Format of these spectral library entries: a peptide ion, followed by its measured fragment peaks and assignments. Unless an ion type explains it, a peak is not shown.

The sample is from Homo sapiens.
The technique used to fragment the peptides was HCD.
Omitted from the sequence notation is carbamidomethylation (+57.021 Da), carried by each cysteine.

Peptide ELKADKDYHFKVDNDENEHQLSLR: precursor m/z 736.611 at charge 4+
• 215.138: 122 a2+
• 301.128: 52 internal YH
• 375.232: 92 y3+
• 377.221: 132 y6++
• 424.252: 59 b4-H2O+
• 488.319: 163 y4+
• 539.277: 60 b5-H2O+
• 541.763: 54 b9-H2O++
• 554.277: 53 y9-H2O++
• 563.283: 70 y9++
• 615.297: 76 y15+++
• 616.379: 240 y5+
• 660.981: 62 y16+++
• 676.077: 103 y22++++
• 676.330: 127 y22++++ isotope
• 676.582: 117 y22++++ 2nd isotope
• 677.815: 49 y11++
• 704.344: 59 y23++++
• 715.341: 167 y17+++
• 729.381: 48 b12-NH3++
• 732.107: 567 prec-H2O++++
• 732.357: 999 prec-NH3++++
• 732.607: 882 prec-NH3++++ isotope
• 753.437: 129 y6+
• 782.401: 116 b7-H2O+
• 784.861: 145 y13++
• 796.381: 53 y19+++
• 800.405: 65 b7+
• 834.724: 64 y20+++
• 848.915: 174 y14++
• 858.403: 206 y21+++
• 882.470: 55 y7+
• 901.434: 125 b15-NH3++
• 922.447: 159 y15++
• 996.515: 67 y8+
ID confidence: 99%